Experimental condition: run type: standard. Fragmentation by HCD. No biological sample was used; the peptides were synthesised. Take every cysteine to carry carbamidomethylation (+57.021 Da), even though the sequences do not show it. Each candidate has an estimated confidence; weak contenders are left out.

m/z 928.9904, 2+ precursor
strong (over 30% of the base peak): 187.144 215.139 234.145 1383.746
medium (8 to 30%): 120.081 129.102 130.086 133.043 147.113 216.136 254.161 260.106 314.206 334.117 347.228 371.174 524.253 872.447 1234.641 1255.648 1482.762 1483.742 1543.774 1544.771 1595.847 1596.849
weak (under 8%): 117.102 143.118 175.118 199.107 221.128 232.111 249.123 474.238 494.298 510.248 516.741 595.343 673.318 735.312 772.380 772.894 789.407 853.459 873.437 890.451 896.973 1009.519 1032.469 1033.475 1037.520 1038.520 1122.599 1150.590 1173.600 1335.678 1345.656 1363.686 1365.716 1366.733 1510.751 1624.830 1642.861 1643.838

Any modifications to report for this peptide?
No modification to report.

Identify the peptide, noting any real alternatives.
TLVCPICRYVTFLSK
Assignment confidence: firm, 99%
Next best: none in contention

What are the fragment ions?
imm. F 120.081, y1-H2O 129.102, y1-NH3 130.086, imm. C(cam) 133.043, y1 147.113, a2 187.144, b2 215.139, y2-H2O 216.136, int TF-CO 221.128, int VC-CO 232.111, y2 234.145, int TF 249.123, int VC 260.106, b3 314.206, y3 347.228, int CPI 371.174, b4 474.238, y4 494.298, y5 595.343, int PICRYV 789.407, y9 1173.600, b11 1363.686, y11 1383.746, a12 1482.762, b12 1510.751, y12 1543.774, y12 isotope 1544.771, y13-H2O 1624.830

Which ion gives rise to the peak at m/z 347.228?
m/z 347.228, ion y3, the last 3 residues (LSK), charge 1+.